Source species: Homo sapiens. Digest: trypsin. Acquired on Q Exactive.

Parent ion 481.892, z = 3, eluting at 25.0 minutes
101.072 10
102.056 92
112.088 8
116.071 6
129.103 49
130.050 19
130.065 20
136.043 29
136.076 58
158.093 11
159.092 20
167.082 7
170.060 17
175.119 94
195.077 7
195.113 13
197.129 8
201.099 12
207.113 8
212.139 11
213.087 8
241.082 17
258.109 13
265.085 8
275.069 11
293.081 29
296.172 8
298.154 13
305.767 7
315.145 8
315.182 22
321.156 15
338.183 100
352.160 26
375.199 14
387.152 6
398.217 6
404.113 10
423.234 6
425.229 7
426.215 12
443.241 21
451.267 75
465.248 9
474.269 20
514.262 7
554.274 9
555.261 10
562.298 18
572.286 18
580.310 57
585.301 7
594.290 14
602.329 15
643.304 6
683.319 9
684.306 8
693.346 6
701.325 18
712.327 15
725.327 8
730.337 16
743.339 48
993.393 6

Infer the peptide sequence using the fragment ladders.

From precursor m/z 481.892 and charge 3+, the neutral mass comes to 1442.654 Da.

y ions: C-terminus first, starting mass water plus a proton (19.018):
y1 175.119: +156.101 = R
y2 338.183: +163.064 = Y
y3 451.267: +113.084 = L/I
y4 580.310: +129.043 = E
y5 743.339: +163.029 = M(+31.99)
The whole peptide (MH+) lies 700.32 above the last y ion, matching residues left unassigned

From a start of one proton (1.007), the b ions read from the N-terminal end:
b2 315.182: +314.175 = possibly K + W
b3 443.241: +128.059 = Q
b4 572.286: +129.045 = E
b5 701.325: +129.039 = E
b 993.393: +292.068 = residues left unassigned
Gap between the last b ion and the whole peptide (MH+, less water): 432.26 = residues left unassigned

Combined: [314.175 Da]QEEM(+31.99)ELYR. These steps give only the mass of each gap. L = Leu or Ile.

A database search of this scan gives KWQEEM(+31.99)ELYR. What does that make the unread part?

314.175 = KW (calculated 314.174)
Total: 1442.650 Da calculated, 1442.654 Da from the precursor.

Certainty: fairly confident, 90%
Annotated peaks:
* 338.183 = y2
* 175.119 = y1
* 102.056 = immonium E
* 451.267 = y3
* 136.076 = immonium Y
* 580.310 = y4
* 743.339 = y5
* 293.081 = int(EM(+31.99))
* 315.182 = b2
* 443.241 = b3
* 159.092 = immonium W
* 562.298 = y4-18
* 572.286 = b4
* 701.325 = b5
* 321.156 = y2-17
* 258.109 = int(QE)
* 298.154 = b2-17
* 426.215 = b3-17
* 158.093 = b2^2
* 275.069 = int(EM(+31.99)-18)
* 101.072 = immonium Q
* 555.261 = b4-17
* 683.319 = b5-18
* 554.274 = b4-18
* 315.145 = int(WQ)
* 725.327 = y5-18
* 112.088 = immonium R-17
* 265.085 = int(EM(+31.99)-28)
* 684.306 = b5-17
* 425.229 = b3-18
* 993.393 = b7
* 387.152 = int(QEE)